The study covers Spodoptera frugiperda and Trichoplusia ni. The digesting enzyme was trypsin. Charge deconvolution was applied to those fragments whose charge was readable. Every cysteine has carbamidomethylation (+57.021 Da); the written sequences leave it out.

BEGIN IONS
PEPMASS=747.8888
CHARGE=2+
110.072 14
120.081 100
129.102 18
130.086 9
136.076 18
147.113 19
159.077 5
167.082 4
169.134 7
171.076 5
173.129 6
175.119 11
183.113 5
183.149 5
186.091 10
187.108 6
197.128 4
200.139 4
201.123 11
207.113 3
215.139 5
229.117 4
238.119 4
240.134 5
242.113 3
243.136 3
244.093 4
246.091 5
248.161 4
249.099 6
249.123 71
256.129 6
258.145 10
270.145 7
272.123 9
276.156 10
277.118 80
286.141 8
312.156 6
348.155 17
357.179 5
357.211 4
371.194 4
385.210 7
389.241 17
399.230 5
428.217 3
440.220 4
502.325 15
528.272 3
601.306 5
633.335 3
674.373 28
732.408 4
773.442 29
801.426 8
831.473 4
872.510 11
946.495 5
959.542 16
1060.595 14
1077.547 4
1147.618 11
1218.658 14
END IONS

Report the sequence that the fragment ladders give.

The precursor ion (m/z 747.8888, charge 2+) has a neutral mass of 1493.763 Da.

The y ions, taken from the C-terminus, build up from water plus a proton (19.018):
y1 147.113: +128.095 = K
y2 276.156: +129.043 = E
y3 389.241: +113.085 = L/I
y4 502.325: +113.084 = L/I
y6 674.373: +172.048 = possibly D + G
y7 773.442: +99.069 = V
y8 872.510: +99.068 = V
y9 959.542: +87.032 = S
y10 1060.595: +101.053 = T
y11 1147.618: +87.023 = S
y12 1218.658: +71.040 = A
The gap from the last y ion to the whole peptide (MH+) is 276.11, which corresponds to possibly E + F

b ladder, read from the N-terminal end, beginning with a proton (1.007):
b2 277.118: +276.111 = possibly E + F
b3 348.155: +71.037 = A

Putting the steps together: <276.111>ASTSVV<172.048>LLEK. This is not a full sequence. I and L are not distinguished.

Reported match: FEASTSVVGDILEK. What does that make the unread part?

276.111 Da is FE, whose residues add up to 276.111.
172.048 Da is GD, whose residues add up to 172.048.
Whole peptide: calculated 1493.761 Da, measured 1493.763.

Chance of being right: 0.99
Matched peaks: {"Imm-F": 120.081, "y(1)-H2O": 129.102, "y(1)-NH3": 130.086, "y(1)": 147.113, "AS internal": 159.077, "SV internal": 187.108, "DI-CO internal": 201.123, "LE-CO internal": 215.139, "DI internal": 229.117, "LE internal": 243.136, "a(2)": 249.123, "y(2)-H2O": 258.145, "VGD internal": 272.123, "y(2)": 276.156, "b(2)": 277.118, "GDI internal": 286.141, "b(3)": 348.155, "VVGD internal": 371.194, "VGDI internal": 385.210, "y(3)": 389.241, "y(4)": 502.325, "y(6)": 674.373, "y(7)": 773.442, "y(8)": 872.510, "y(9)": 959.542, "y(10)": 1060.595, "y(11)": 1147.618, "y(12)": 1218.658}